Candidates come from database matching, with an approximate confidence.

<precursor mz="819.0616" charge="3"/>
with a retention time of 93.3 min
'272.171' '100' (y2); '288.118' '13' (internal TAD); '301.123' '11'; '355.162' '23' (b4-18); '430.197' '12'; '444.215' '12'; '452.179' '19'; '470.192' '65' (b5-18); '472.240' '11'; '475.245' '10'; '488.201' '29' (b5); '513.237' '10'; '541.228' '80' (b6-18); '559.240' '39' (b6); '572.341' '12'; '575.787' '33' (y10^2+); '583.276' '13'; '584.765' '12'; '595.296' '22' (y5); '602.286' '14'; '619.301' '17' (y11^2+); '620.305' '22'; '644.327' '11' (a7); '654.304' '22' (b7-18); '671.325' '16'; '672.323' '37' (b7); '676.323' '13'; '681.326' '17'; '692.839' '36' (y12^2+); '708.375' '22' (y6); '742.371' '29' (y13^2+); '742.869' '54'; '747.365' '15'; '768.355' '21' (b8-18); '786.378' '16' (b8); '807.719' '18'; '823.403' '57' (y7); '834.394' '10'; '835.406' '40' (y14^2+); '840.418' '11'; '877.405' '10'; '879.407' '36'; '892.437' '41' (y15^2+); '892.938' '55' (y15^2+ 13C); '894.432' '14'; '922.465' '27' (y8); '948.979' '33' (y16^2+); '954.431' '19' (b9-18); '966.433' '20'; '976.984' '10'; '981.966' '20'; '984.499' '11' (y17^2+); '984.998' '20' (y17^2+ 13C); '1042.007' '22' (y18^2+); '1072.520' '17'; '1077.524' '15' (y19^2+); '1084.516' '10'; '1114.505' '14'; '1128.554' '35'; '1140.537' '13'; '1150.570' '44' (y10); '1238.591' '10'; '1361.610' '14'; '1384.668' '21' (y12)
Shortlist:
1) EATADALNWVFSPMVDIAHDPR, 95%
Modified residues: none
Elemental formula: C109H163N29O34S
Theoretical neutral mass: 2454.1638 Da
Precursor mass error: -0.3 ppm
Share of listed intensity explained: 66%
Cleavages seen: 15 of 21

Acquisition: Taxonomy: Adineta vaga. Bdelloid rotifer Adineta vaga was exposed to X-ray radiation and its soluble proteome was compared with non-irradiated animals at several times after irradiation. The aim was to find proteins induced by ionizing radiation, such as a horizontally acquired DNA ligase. Sample details: material: whole animal soluble protein extract. The digestion used trypsin. Data were collected on timsTOF Pro.